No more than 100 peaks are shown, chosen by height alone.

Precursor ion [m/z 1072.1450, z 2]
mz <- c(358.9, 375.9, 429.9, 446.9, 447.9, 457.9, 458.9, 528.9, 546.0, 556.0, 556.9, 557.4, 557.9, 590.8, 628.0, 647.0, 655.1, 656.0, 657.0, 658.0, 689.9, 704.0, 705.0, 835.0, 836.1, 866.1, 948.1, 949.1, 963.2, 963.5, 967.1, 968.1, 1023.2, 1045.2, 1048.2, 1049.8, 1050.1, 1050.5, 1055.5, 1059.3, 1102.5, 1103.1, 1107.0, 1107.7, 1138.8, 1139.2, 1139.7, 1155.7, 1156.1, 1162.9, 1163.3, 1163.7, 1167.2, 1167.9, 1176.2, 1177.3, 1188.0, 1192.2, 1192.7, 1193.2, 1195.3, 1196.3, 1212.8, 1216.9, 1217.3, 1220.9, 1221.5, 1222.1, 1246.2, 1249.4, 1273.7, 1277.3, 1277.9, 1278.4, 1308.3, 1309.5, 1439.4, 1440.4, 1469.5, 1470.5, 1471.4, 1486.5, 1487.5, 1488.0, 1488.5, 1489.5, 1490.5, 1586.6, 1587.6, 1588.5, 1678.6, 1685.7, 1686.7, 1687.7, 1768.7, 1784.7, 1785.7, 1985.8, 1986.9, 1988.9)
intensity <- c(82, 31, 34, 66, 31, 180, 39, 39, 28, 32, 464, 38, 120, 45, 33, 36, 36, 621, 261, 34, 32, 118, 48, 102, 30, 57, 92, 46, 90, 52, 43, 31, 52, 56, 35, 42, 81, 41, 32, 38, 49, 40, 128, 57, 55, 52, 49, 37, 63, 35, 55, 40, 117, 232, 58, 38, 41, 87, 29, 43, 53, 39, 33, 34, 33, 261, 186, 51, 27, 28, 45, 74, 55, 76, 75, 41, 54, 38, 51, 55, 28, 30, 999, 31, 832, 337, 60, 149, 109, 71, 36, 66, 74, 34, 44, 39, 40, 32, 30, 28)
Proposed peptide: [+229.1629]-EVVVPLTVELMGTVAK[+229.1629]
Probability: 99%
Mods: a TMT 6/10/11-plex tag on the N-terminus and a TMT 6/10/11-plex tag on K16
Monoisotopic mass: 2142.2740 Da
Cleavages seen: 13 of 15
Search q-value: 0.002
Protein match: Vascular endothelial growth factor B (VEGFB, P49765)
Position in protein: 51-66
Taxon: Homo sapiens
Marked peaks: 358.9 = b(1); 375.9 = y(1); 446.9 = y(2); 457.9 = b(2); 458.9 = b(2) iso1; 546.0 = y(3); 556.9 = b(3); 628.0 = a(4); 647.0 = y(4); 656.0 = b(4); 657.0 = b(4) iso1; 704.0 = y(5); 705.0 = y(5) iso1; 835.0 = y(6); 836.1 = y(6) iso1; 866.1 = b(6); 948.1 = y(7); 967.1 = b(7); 968.1 = b(7) iso1; 1048.2 = b(8)-H2O; 1059.3 = y(8)-H2O; 1167.2 = a(9); 1176.2 = y(9); 1195.3 = b(9); 1196.3 = b(9) iso1; 1277.3 = y(10); 1308.3 = b(10); 1309.5 = b(10) iso1; 1439.4 = b(11); 1440.4 = b(11) iso1; 1469.5 = y(12)-H2O; 1470.5 = y(12)-NH3; 1471.4 = y(12)-NH3 iso1; 1487.5 = y(12); 1586.6 = y(13); 1587.6 = y(13) iso1; 1678.6 = b(14)-H2O; 1685.7 = y(14); 1686.7 = y(14) iso1; 1784.7 = y(15); 1785.7 = y(15) iso1

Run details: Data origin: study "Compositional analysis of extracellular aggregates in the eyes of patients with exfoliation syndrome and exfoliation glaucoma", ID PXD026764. Organism(s): Homo sapiens. Experimental condition: material: lens capsule; fraction: 35% acetonitrile elution step. Cleaved with trypsin. Peptides were fragmented with CID and the spectra were recorded on Orbitrap Fusion. Fragment m/z values are accurate only to about 0.5.